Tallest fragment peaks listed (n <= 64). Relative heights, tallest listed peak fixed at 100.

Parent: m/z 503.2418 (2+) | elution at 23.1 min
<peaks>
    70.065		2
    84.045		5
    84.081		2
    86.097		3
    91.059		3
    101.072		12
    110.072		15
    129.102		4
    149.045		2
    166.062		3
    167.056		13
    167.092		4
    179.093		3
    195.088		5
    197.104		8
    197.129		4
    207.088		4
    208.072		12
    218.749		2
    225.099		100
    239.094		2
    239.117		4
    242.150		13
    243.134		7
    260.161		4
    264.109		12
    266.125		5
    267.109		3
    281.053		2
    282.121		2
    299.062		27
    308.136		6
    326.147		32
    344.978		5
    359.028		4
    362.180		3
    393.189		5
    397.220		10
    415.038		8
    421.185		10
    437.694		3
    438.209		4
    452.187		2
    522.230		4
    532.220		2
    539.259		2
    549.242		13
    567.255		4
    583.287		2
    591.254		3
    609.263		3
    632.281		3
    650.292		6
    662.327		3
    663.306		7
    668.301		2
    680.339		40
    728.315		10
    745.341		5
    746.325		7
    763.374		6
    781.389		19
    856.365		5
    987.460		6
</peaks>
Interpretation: SHTPGEHQI - 0.99
Chemical formula: C42H64N14O15 | Calculated monoisotopic mass: 1004.4676 Da | Share of listed intensity explained: 69% | Cleavages seen: 6 of 8 | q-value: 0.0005 | Protein: Transmembrane emp24 domain-containing protein 9 (TMED9, Q9BVK6) | Position in protein: 112-120 | Precursor neutral mass: 1004.469 Da | Residues whose order the peaks leave open: S1-H2, G5-E6
Ion assignments: P immonium 70.065; E-H2O immonium 84.045; L/I immonium 86.097; Q immonium 101.072; H immonium 110.072; a2 197.104; b2-H2O 207.088; b2 225.099; y2-H2O 242.150; y2-NH3 243.134; y2 260.161; internal-HQ 266.125; internal-EH 267.109; b3-H2O 308.136; b3 326.147; internal-HTPG 393.189; y3 397.220; internal-PGEH 421.185; b8 2+ 437.694; internal-GEHQ 452.187; internal-PGEHQ 549.242; y5 583.287; b6-H2O 591.254; b6 609.263; y6-H2O 662.327; y6-NH3 663.306; y6 680.339; b7-H2O 728.315; b7 746.325; y7-H2O 763.374; y7 781.389; b8-H2O 856.365

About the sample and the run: The biological source of the sample is Homo sapiens. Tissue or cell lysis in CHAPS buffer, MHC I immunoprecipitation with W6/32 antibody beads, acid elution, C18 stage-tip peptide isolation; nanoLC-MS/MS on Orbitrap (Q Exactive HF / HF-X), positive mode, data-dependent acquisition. The sample: extract: MHC class I immunoprecipitated peptides. The samples were not digested with a protease.